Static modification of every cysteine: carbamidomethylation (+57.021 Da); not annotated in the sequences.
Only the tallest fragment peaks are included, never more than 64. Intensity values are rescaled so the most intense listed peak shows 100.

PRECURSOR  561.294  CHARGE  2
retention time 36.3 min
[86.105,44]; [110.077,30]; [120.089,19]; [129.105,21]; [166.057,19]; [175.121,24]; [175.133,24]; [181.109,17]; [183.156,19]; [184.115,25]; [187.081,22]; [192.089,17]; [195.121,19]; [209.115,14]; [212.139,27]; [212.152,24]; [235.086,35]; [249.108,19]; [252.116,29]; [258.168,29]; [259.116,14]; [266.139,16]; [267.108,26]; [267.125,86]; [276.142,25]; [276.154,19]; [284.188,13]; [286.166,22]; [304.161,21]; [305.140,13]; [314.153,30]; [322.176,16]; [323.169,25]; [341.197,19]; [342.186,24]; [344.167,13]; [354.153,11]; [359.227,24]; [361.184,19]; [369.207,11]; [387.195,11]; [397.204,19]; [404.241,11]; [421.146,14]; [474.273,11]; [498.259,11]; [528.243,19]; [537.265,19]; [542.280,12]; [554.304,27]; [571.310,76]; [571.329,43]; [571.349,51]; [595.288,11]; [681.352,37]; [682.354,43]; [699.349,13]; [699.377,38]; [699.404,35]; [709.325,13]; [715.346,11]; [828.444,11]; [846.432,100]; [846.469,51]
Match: M[Oxidation]KFQPLGER
Probability: 0.99
Modifications: oxidation on M1
Intensity explained: 28%
Bond coverage: 7 of 8
Protein match: Co-chaperonin GroES (groES, P0A0R3)
Taxon: Helicobacter pylori
Order taken from the database: M1-K2
Identified fragments:
175.121 y1+
212.139 b2-CH4SO+
259.116 b2-NH3+
276.142 b2+
286.166 y5++
304.161 y2+
341.197 y6-H2O++
361.184 y3+
474.273 y4+
554.304 y5-NH3+
571.329 y5+
682.354 y6-NH3+
699.377 y6+
828.444 y7-H2O+
846.432 y7+

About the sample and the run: Experimental condition: organism: Helicobacter pylori. Protein digestion was performed with trypsin.